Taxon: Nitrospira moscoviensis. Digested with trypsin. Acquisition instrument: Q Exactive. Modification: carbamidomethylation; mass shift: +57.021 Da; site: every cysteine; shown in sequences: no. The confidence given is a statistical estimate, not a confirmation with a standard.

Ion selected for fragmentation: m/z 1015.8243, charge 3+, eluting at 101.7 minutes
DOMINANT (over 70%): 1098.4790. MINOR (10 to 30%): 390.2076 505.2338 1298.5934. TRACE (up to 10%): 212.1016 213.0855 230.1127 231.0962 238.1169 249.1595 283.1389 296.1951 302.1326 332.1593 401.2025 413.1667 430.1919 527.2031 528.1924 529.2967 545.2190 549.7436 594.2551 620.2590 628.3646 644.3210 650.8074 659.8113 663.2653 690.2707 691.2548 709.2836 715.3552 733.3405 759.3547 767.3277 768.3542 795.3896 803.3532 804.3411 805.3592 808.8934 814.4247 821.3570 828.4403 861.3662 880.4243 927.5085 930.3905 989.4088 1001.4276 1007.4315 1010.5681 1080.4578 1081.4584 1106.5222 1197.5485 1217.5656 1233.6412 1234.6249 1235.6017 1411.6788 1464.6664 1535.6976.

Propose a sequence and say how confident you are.
QTAEDYLGEKVTEAVITVPAYFDDSQR (confidence 0.99)

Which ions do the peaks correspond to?
212.1016: b2-H2O, 213.0855: b2-NH3, 230.1127: b2, 231.0962: int(TE), 283.1389: b3-H2O, 302.1326: int(TAE), 332.1593: int(PAY), 390.2076: y3, 401.2025: int(VTEA), 413.1667: b4-NH3, 430.1919: b4, 505.2338: y4, 527.2031: b5-H2O, 528.1924: b5-NH3, 545.2190: b5, 549.7436: y9^2, 594.2551: int(PAYFD), 620.2590: y5, 659.8113: b12-NH3^2, 690.2707: b6-H2O, 691.2548: b6-NH3, 709.2836: int(PAYFDD), 759.3547: b14-H2O^2, 767.3277: y6, 768.3542: b14^2, 803.3532: b7-H2O, 804.3411: b7-NH3, 808.8934: b15-H2O^2, 821.3570: b7, 861.3662: b8-NH3, 930.3905: y7, 989.4088: b9-H2O, 1001.4276: y8, 1007.4315: b9, 1081.4584: y9-NH3, 1098.4790: y9, 1197.5485: y10, 1217.5656: b11-NH3, 1298.5934: y11, 1411.6788: y12, 1464.6664: b13